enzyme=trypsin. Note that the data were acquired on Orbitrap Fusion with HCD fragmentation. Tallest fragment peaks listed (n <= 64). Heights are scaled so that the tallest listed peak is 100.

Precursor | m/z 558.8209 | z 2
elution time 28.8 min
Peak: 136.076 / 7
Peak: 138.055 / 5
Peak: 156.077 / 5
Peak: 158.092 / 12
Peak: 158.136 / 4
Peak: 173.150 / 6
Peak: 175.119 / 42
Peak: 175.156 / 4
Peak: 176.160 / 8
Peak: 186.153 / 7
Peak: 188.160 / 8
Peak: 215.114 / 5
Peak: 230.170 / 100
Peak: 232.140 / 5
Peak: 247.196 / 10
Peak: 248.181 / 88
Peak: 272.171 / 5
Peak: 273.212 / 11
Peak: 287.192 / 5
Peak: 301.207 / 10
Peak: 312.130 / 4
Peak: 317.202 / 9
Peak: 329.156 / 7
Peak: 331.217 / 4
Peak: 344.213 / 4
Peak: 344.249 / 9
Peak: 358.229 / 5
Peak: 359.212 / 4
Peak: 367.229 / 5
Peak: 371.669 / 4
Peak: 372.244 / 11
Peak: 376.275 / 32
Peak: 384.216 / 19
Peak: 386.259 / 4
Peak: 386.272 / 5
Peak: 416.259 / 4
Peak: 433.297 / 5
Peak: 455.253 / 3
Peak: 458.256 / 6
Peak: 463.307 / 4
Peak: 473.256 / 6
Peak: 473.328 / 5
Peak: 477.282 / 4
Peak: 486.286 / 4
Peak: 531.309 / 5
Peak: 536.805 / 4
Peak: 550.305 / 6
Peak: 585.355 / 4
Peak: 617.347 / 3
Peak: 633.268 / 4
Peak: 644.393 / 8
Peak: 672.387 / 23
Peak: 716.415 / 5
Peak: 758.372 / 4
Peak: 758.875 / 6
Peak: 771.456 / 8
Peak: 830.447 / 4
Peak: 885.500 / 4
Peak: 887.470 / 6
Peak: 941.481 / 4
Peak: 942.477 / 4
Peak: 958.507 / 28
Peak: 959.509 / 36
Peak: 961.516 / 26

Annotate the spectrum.
tag ion = 230.170, y1+ = 175.119, b5+ = 672.387, y1-NH3+ = 158.092, b6+ = 771.456, a5+ = 644.393, y3-NH3+ = 329.156, b3+ = 458.256, prec-NH3++ = 550.305, y2-NH3+ = 215.114, y2+ = 232.140, b1+ = 287.192, b7+ = 885.500, b2+ = 344.213, y8+ = 830.447

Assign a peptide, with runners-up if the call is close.
- (+229.16)-GGNTIVNGR (confidence 99%)